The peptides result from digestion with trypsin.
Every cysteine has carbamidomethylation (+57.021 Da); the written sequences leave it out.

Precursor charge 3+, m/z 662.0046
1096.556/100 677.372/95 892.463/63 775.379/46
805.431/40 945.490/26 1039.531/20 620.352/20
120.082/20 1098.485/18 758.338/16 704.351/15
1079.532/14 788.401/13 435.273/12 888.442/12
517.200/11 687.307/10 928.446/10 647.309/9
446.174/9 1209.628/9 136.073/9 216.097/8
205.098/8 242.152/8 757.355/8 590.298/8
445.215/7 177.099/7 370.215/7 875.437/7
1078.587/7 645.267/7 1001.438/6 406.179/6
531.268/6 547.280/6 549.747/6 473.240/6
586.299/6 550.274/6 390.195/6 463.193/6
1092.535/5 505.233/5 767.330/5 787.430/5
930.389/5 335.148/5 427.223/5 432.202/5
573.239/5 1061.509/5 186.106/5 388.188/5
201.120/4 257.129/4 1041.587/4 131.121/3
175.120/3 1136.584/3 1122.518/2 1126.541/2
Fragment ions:
* 120.082 = imm(F)
* 136.073 = imm(Y)
* 175.120 = y_1
* 205.098 = int GF
* 216.097 = int SQ
* 242.152 = b_2
* 370.215 = b_3
* 427.223 = b_4
* 435.273 = y_3
* 463.193 = int QGYN
* 590.298 = b_5
* 620.352 = y_5
* 677.372 = y_6
* 687.307 = b_6-17
* 757.355 = b_7-18
* 758.338 = b_7-17
* 775.379 = b_7
* 788.401 = y_7-17
* 805.431 = y_7
* 875.437 = y_8-17
* 888.442 = b_8
* 892.463 = y_8
* 928.446 = b_9-17
* 945.490 = b_9
* 1039.531 = y_9
* 1079.532 = y_10-17
* 1092.535 = b_10
* 1096.556 = y_10
* 1209.628 = y_11
Suggested sequence: LQQGYNAIGFSQGGQFLR
Match confidence: 0.99
Lower-ranked matches: -
Mods: none
Monoisotopic mass: 1982.9963 Da
Mass error: -2.2 ppm
Share of listed intensity explained: 74%
Cleavages seen: 13 of 17
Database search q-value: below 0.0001
Order not fixed by the main ion series: L1-Q2, N6-A7, G14-Q15, F16-L17